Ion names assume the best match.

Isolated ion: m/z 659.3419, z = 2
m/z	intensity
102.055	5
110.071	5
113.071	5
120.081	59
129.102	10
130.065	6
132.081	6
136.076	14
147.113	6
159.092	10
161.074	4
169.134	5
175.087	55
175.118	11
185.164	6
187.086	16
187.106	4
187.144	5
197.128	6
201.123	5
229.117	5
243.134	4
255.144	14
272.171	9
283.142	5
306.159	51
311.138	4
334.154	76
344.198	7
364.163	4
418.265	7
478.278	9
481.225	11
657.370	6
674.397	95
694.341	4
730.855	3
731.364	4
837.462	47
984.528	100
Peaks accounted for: imm F (120.08); imm Y (136.08); imm W (159.09); internal PV-CO (169.13); y1+ (175.12); internal PV (197.13); internal FY-CO (283.14); a2+ (306.16); internal FY (311.14); b2+ (334.15); internal PVF (344.20); y4+ (478.28); b3+ (481.23); y6-NH3+ (657.37); y6+ (674.40); y7+ (837.46); y8+ (984.53)
Best match: FWFYPVFVGR, confident
Mods: none
Molecular formula: C70H88N14O12
Monoisotopic mass: 1316.6706 Da
Share of listed intensity explained: 73%
Cleavages seen: 5 of 9
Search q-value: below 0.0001
Protein match: Transporter (BATR1942_10315, A0ABM5LYM9)
Position in protein: 85-94
Species: Bacillus atrophaeus
Precursor neutral mass: 1316.669 Da
Order not fixed by the main ion series: F1-W2, P5-V6, F7-G9

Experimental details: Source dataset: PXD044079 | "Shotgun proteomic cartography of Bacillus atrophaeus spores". Source species: Bacillus atrophaeus ATCC 9372. Sample conditions: strain: ATCC 9372; material: spores; extract: SDS-PAGE single band, trypsin digest. Digested with trypsin. Instrument used: Q Exactive HF.